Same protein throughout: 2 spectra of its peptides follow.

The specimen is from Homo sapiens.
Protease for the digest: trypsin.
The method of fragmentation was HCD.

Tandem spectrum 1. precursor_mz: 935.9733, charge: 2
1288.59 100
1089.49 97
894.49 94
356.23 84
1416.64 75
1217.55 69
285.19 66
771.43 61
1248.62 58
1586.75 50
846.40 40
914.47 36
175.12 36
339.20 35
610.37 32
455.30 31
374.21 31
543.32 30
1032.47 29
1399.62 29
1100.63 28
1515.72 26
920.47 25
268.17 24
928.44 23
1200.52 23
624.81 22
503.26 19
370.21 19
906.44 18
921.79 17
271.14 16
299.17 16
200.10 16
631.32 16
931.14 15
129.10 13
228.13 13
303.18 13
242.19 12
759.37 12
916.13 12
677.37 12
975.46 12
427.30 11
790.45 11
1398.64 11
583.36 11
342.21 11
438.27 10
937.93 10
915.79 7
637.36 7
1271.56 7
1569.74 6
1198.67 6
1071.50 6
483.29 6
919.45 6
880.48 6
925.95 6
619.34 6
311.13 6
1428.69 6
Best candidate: [Carbamyl]-LKAVQAQGGESQQEAQR
ID confidence: secure, 99%
Annotated peaks: 129.10: a1, 175.12: y1, 200.10: int QA, 228.13: int VQ, 268.17: b2-NH3, 285.19: b2, 299.17: int AVQ, 303.18: y2, 339.20: b3-NH3, 356.23: b3, 370.21: int AVQA, 374.21: y3, 427.30: a4, 438.27: b4-NH3, 455.30: b4, 503.26: y4, 583.36: b5, 631.32: y5, 637.36: b6-NH3, 759.37: y6, 846.40: y7, 975.46: y8, 1032.47: y9, 1089.49: y10, 1200.52: y11-NH3, 1217.55: y11, 1271.56: y12-NH3, 1288.59: y12, 1398.64: y13-H2O, 1399.62: y13-NH3, 1416.64: y13, 1515.72: y14, 1569.74: y15-NH3, 1586.75: y15

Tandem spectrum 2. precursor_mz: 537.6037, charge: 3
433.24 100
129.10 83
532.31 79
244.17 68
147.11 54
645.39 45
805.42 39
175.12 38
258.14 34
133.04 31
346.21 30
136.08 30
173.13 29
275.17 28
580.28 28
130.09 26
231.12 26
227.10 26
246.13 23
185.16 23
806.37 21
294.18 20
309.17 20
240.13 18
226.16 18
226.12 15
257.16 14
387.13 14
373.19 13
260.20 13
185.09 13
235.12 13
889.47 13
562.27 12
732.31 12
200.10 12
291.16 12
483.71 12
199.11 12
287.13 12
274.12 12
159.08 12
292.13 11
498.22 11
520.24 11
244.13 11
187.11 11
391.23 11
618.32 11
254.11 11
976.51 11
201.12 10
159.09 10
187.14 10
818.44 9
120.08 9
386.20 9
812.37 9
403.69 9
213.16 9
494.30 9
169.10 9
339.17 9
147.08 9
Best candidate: [Carbamyl]-KHPSSPEC[Carbamidomethyl]LVSAQK
ID confidence: secure, 99%
Annotated peaks: 129.10: y1-H2O, 130.09: y1-NH3, 133.04: imm C(cam), 147.11: y1, 159.08: int SA, 169.10: int VS-H2O, 185.09: int PS, 185.16: int LV-CO, 187.11: int VS, 199.11: int PE-CO, 200.10: int AQ, 213.16: int LV, 227.10: int PE, 235.12: int HP, 246.13: int C[Carbamidomethyl]L-CO, 257.16: y2-H2O, 258.14: y2-NH3, 274.12: int C[Carbamidomethyl]L, 275.17: y2, 287.13: int SAQ, 291.16: b2-H2O, 309.17: b2, 339.17: b6++, 346.21: y3, 373.19: int C[Carbamidomethyl]LV, 386.20: int VSAQ, 387.13: int PEC[Carbamidomethyl], 403.69: b7++, 433.24: y4, 483.71: b8++, 498.22: int PSSPE, 532.31: y5, 562.27: b5-H2O, 580.28: b5, 645.39: y6, 805.42: y7, 806.37: b7

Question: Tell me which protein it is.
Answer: Nuclear mitotic apparatus protein 1 (NUMA1, Q14980).